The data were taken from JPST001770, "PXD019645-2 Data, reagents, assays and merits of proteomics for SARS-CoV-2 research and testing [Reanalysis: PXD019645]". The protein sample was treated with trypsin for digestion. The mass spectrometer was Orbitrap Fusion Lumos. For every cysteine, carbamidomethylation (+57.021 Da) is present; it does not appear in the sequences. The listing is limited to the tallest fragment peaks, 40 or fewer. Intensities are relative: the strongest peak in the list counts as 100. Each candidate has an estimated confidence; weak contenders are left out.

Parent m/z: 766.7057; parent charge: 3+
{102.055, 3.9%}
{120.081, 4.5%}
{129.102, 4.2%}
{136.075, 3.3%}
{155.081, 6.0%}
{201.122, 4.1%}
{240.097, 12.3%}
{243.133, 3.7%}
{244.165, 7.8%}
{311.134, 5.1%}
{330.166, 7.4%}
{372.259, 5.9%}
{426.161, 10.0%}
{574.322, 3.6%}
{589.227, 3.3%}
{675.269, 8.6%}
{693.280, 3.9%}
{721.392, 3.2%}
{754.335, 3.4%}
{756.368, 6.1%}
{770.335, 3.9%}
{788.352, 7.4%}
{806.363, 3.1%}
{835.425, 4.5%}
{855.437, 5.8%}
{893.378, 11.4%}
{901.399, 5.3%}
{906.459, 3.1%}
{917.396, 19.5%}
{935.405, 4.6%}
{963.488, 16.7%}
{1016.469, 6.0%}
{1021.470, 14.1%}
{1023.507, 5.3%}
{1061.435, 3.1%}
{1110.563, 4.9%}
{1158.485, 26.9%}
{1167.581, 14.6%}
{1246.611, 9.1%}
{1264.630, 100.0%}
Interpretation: QQADYSLEVPGFGANFSDKPK
Est. probability: 99%
Competing matches: none
Molecular formula: C103H152N26O34 | Monoisotopic mass: 2297.0964 Da | Precursor mass error: -0.5 ppm | Cleavages seen: 13 of 20 | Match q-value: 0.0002 | Residues the ladder does not order: Q1-S6, S17-D18, P20-K21
Identified fragments:
{102.055, 3.9%} = imm E
{120.081, 4.5%} = imm F
{129.102, 4.2%} = y1-H2O
{136.075, 3.3%} = imm Y
{155.081, 6.0%} = internal PG
{201.122, 4.1%} = internal SL
{240.097, 12.3%} = b2-NH3
{243.133, 3.7%} = internal LE
{244.165, 7.8%} = y2
{311.134, 5.1%} = b3-NH3
{330.166, 7.4%} = internal SLE
{372.259, 5.9%} = y3
{426.161, 10.0%} = b4-NH3
{574.322, 3.6%} = y5
{589.227, 3.3%} = b5-NH3
{675.269, 8.6%} = b6-H2O
{693.280, 3.9%} = b6
{721.392, 3.2%} = y6
{754.335, 3.4%} = unknown
{756.368, 6.1%} = unknown
{770.335, 3.9%} = unknown
{788.352, 7.4%} = b7-H2O
{806.363, 3.1%} = b7
{835.425, 4.5%} = y7
{855.437, 5.8%} = unknown
{893.378, 11.4%} = unknown
{901.399, 5.3%} = unknown
{906.459, 3.1%} = y8
{917.396, 19.5%} = b8-H2O
{935.405, 4.6%} = b8
{963.488, 16.7%} = y9
{1016.469, 6.0%} = b9-H2O
{1021.470, 14.1%} = unknown
{1023.507, 5.3%} = unknown
{1061.435, 3.1%} = unknown
{1110.563, 4.9%} = y10
{1158.485, 26.9%} = unknown
{1167.581, 14.6%} = y11
{1246.611, 9.1%} = y12-H2O
{1264.630, 100.0%} = y12